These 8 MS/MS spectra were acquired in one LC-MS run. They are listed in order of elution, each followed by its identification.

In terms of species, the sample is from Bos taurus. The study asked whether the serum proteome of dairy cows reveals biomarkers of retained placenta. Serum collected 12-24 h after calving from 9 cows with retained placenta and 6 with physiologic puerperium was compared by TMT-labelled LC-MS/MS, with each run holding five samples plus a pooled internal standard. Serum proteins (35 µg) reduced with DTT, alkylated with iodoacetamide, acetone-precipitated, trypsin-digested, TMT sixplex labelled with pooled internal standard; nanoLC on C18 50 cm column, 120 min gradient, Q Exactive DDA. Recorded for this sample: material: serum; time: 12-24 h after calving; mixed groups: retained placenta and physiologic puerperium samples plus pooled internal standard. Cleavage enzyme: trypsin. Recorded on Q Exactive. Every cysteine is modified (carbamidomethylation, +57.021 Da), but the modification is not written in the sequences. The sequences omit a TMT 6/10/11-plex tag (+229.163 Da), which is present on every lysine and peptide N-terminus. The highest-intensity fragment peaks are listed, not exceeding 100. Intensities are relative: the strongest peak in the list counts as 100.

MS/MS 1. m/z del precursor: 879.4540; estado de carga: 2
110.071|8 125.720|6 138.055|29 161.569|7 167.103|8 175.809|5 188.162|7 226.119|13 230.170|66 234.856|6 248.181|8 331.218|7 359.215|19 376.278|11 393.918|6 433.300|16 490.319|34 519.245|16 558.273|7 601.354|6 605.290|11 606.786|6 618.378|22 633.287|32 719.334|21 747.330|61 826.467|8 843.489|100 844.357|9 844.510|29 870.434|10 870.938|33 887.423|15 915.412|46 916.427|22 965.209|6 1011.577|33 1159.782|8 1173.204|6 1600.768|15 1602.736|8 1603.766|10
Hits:
1. ECNNPAPQQGGK	0.99
Peak annotations:
ion	m/z
int PQ	226.119
cleaved tag	230.170
a1	331.218
b1	359.215
y1	376.278
y2	433.300
y3	490.319
b2	519.245
y4-NH3	601.354
a3	605.290
y4	618.378
b3	633.287
a4	719.334
b4	747.330
y6-NH3	826.467
y6	843.489
precursor-NH3++	870.938
a6	887.423
b6	915.412
y8	1011.577

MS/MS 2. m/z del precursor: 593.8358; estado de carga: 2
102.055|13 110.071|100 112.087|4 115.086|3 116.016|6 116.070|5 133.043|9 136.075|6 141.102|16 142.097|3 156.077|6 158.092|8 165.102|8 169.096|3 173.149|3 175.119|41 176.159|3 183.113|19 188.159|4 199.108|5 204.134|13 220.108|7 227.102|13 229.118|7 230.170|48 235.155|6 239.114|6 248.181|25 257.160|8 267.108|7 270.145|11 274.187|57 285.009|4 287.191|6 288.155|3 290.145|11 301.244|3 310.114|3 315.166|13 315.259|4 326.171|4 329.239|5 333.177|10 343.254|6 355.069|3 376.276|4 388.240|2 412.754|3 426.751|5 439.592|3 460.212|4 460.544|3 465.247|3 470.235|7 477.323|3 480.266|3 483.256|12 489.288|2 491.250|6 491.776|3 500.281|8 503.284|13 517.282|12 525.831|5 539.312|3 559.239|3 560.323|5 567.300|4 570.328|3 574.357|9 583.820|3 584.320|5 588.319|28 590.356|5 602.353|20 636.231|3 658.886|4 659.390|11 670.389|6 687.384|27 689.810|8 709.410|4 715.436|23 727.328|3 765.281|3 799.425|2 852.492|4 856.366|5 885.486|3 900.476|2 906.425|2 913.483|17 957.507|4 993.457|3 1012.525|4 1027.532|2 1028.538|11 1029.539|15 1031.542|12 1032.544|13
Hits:
1. GTEAVPEVR	0.99
Peak annotations:
ion	m/z
imm E	102.055
imm R-NH3	112.087
y1-NH3	158.092
y1	175.119
cleaved tag	230.170
y2-NH3	257.160
y2	274.187
b1	287.191
int VPE	326.171
b2	388.240
y4-NH3	483.256
a3	489.288
y4	500.281
b3	517.282
a4	560.323
b4	588.319
a5	659.390
y6	670.389
b5	687.384
y7	799.425
a7	885.486
y8	900.476
b7	913.483

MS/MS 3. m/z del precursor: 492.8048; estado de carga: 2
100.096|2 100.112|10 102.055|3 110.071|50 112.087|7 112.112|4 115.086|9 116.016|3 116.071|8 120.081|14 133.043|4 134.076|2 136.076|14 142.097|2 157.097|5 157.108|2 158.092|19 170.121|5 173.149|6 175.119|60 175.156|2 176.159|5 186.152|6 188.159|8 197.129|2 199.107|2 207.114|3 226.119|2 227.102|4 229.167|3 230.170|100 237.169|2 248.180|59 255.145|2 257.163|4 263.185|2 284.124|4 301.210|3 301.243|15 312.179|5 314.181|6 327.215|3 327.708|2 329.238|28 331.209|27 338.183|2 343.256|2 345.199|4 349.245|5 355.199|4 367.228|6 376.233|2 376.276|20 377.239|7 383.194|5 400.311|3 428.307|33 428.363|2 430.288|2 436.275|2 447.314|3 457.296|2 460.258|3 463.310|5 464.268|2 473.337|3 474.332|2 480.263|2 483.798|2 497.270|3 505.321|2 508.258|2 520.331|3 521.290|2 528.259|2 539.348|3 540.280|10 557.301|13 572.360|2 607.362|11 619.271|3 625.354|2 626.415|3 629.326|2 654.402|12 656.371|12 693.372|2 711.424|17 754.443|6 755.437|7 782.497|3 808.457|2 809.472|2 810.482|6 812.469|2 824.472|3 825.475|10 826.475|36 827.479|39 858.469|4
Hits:
1. VVPEGVR	0.99
Peak annotations:
ion	m/z
imm E	102.055
imm R-NH3	112.087
y1-H2O	157.108
y1-NH3	158.092
y1	175.119
cleaved tag	230.170
y2-NH3	257.163
int PEG	284.124
a1	301.243
y3-NH3	314.181
b1	329.238
y3	331.209
int VPEG	383.194
a2	400.311
b2	428.307
precursor-H2O++	483.798
y5-NH3	540.280
y5	557.301
b4	654.402
y6	656.371
b5	711.424

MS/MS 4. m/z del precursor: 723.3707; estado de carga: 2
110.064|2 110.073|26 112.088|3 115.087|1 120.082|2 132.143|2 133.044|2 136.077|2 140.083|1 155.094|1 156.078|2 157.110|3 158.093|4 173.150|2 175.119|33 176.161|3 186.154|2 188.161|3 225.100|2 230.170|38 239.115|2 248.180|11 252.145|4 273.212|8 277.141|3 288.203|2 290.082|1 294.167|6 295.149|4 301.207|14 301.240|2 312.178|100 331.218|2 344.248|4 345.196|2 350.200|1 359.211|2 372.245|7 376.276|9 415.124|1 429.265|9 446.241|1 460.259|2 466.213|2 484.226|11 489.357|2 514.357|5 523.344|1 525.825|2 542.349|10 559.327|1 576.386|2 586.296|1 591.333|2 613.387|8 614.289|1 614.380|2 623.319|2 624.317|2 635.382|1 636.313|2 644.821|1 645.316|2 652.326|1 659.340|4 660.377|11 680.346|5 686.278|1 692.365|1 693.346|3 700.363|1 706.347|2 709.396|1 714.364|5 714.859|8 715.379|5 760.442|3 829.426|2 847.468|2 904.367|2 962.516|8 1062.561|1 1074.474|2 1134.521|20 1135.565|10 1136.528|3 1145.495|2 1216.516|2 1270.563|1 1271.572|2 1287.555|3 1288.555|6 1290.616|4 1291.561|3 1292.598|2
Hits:
1. AAGLAFSDGDHR	0.99
Peak annotations:
ion	m/z
imm H	110.073
imm R-NH3	112.088
imm F	120.082
y1-NH3	158.093
y1	175.119
cleaved tag	230.170
a1	273.212
y2-H2O	294.167
y2-NH3	295.149
b1	301.207
y2	312.178
a2	344.248
b2	372.245
b3	429.265
y4-H2O	466.213
y4	484.226
a4	514.357
b4	542.349
b5	613.387
b11++	636.313
y6	686.278
precursor-H2O++	714.364
precursor-NH3++	714.859
b8	962.516

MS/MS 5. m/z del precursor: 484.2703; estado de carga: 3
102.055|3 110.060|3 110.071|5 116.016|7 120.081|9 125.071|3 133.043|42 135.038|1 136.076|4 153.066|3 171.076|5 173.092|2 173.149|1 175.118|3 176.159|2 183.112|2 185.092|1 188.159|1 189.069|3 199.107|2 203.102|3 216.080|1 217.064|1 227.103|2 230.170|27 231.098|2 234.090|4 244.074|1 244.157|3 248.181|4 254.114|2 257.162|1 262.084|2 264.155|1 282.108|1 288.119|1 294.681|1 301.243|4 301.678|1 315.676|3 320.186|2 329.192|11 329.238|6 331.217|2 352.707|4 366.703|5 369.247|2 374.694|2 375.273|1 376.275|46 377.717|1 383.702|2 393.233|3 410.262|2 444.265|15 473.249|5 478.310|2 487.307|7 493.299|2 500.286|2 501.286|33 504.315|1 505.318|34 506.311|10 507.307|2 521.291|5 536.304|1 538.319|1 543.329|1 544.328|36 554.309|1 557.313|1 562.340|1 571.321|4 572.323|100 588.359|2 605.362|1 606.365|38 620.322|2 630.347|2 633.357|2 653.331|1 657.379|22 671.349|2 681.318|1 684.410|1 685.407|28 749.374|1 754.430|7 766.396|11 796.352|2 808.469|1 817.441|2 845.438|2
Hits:
1. VDGALCTEK	0.99
Peak annotations:
ion	m/z
imm E	102.055
imm C(cam)	133.043
int TE-CO	203.102
cleaved tag	230.170
int TE	231.098
int CT-CO	234.090
int CT-H2O	244.074
y2-H2O++	244.157
int CT	262.084
y3-H2O++	294.681
a1	301.243
b1	329.238
y4-H2O++	374.694
y1	376.275
y4++	383.702
b2	444.265
y2-H2O	487.307
b3	501.286
y2	505.318
a4	544.328
b4-H2O	554.309
b4	572.323
y3-H2O	588.359
y3	606.365
b5	685.407
y4-NH3	749.374
y4	766.396
a6	817.441
b6	845.438

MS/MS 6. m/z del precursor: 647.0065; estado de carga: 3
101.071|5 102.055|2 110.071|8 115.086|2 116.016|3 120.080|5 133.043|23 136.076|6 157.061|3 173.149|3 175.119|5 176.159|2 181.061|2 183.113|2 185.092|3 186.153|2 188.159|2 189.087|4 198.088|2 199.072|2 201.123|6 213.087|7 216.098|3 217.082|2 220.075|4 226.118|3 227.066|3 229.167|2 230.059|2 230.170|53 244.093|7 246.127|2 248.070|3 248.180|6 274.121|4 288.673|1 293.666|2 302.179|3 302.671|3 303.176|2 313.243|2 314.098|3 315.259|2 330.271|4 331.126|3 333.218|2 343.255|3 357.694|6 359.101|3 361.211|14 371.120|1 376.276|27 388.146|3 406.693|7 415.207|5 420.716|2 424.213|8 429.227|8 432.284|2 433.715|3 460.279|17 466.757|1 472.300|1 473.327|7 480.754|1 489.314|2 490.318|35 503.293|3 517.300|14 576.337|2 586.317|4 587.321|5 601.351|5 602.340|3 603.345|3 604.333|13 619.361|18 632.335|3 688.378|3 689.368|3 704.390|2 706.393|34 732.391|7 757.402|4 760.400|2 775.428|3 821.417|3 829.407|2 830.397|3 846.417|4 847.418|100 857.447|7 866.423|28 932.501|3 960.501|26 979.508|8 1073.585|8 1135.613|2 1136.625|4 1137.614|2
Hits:
1. MVGSQDILCSENK	0.99
Peak annotations:
ion	m/z
imm Q	101.071
imm E	102.055
imm C(cam)	133.043
int SE-CO	189.087
int SQ-H2O	198.088
int SE-H2O	199.072
int SQ	216.098
int SE	217.082
int CS-CO	220.075
int CS-H2O	230.059
cleaved tag	230.170
int QD	244.093
int LC-CO	246.127
int CS	248.070
int LC	274.121
int SQD	331.126
a1	333.218
b1	361.211
y1	376.276
int GSQD	388.146
a2	432.284
y5++	433.715
b2	460.279
y2	490.318
b3	517.300
a4	576.337
b4-H2O	586.317
y3-H2O	601.351
y3-NH3	602.340
b4	604.333
y3	619.361
y4-H2O	688.378
y4-NH3	689.368
y4	706.393
b5	732.391
b6-H2O	829.407
b6-NH3	830.397
b6	847.418
y5	866.423
a7	932.501
b7	960.501
y6	979.508
b8	1073.585

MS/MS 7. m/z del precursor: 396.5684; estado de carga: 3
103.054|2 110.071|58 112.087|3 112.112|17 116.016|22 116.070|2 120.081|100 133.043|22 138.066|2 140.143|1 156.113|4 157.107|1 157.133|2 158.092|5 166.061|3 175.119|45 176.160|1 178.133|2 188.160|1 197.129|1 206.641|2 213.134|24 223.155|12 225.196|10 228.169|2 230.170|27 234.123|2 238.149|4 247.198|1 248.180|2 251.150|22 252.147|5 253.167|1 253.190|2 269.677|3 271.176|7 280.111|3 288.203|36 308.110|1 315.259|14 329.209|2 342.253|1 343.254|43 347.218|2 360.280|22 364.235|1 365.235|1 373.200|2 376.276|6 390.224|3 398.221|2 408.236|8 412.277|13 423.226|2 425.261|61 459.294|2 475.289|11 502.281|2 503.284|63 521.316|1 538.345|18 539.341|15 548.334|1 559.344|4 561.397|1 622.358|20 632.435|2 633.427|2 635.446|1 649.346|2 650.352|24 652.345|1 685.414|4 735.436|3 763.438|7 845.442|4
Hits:
1. ICFLHLR	0.99
Peak annotations:
ion	m/z
imm H	110.071
imm R-NH3	112.087
imm F	120.081
imm C(cam)	133.043
y1-H2O	157.107
y1-NH3	158.092
y1	175.119
y3++	213.134
int LH-CO	223.155
cleaved tag	230.170
int LH	251.150
y4++	269.677
y2-NH3	271.176
y2	288.203
a1	315.259
b1	343.254
int LHL	364.235
int FLH	398.221
y3-NH3	408.236
y6++	423.226
y3	425.261
a2	475.289
b2	503.284
y4-NH3	521.316
y4	538.345
a3	622.358
b3	650.352
y5	685.414
b4	763.438
y6	845.442

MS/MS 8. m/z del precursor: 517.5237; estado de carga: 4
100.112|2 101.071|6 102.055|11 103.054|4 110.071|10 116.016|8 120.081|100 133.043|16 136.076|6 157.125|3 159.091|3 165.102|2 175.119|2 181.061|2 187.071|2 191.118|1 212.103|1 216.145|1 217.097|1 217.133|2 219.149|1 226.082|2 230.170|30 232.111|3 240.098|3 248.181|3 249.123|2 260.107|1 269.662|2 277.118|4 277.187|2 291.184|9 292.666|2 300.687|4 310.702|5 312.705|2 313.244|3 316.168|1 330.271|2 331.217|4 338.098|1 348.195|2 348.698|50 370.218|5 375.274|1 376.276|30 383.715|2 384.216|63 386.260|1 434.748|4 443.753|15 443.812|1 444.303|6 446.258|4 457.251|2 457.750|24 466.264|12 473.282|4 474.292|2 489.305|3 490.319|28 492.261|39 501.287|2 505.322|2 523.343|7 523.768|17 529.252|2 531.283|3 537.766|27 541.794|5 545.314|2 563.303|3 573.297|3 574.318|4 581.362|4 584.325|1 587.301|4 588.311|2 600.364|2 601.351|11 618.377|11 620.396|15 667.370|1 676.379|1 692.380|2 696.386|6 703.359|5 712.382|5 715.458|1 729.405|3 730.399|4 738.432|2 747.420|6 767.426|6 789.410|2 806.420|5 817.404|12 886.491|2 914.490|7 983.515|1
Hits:
1. TLHDAFCVFEQNK	0.99
Peak annotations:
ion	m/z
imm Q	101.071
imm E	102.055
imm H	110.071
imm F	120.081
imm C(cam)	133.043
int DA	187.071
cleaved tag	230.170
int CV-CO	232.111
int FE-CO	249.123
int CV	260.107
int FE	277.118
b3++	291.184
b1	331.217
b4++	348.698
y1	376.276
b5++	384.216
b2	444.303
b6++	457.750
y2	490.319
b7++	537.766
b3	581.362
b8++	587.301
y3-H2O	600.364
y3-NH3	601.351
y3	618.377
b4	696.386
y4-H2O	729.405
y4-NH3	730.399
y4	747.420
b5	767.426
b6	914.490